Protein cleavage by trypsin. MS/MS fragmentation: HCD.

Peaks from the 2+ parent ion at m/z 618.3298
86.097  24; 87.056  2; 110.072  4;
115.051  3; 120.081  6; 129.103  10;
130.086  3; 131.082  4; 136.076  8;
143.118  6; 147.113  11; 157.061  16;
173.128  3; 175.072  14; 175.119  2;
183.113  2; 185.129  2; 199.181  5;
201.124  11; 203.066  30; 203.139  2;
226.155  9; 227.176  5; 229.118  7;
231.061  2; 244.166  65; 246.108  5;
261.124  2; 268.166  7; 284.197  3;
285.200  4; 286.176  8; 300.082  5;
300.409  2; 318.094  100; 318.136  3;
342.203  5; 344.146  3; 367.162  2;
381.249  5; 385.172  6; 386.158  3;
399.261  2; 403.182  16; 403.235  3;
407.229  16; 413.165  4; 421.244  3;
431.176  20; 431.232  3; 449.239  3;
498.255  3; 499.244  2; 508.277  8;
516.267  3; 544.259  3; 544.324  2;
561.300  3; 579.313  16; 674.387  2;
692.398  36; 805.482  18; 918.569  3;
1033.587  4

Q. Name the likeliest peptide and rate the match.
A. SDDLLIATYPK
Confidence: almost certain, 99%

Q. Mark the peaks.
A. imm(L/I) = 86.097; y1-H2O = 129.103; y1-NH3 = 130.086; imm(Y) = 136.076; y1 = 147.113; a2 = 175.072; IA internal = 185.129; LL-CO internal = 199.181; DL-CO internal = 201.124; b2 = 203.066; y2-H2O = 226.155; LL internal = 227.176; DL internal = 229.118; DD internal = 231.061; y2 = 244.166; YP internal = 261.124; IAT-H2O internal = 268.166; IAT internal = 286.176; b3-H2O = 300.082; b3 = 318.094; DLL internal = 342.203; DDL internal = 344.146; LIAT internal = 399.261; a4 = 403.182; y3 = 407.229; b4-H2O = 413.165; b4 = 431.176; IATY internal = 449.239; y4 = 508.277; a5 = 516.267; b5 = 544.259; y5-H2O = 561.300; y5 = 579.313; y6-H2O = 674.387; y6 = 692.398; y7 = 805.482; y8 = 918.569; y9 = 1033.587

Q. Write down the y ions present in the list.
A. y1, y2, y3, y4, y5, y6, y7, y8 and y9.

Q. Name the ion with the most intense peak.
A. Peak at m/z 318.094, assigned b3: the first 3 residues (SDD), charge 1+.

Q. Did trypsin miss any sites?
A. None.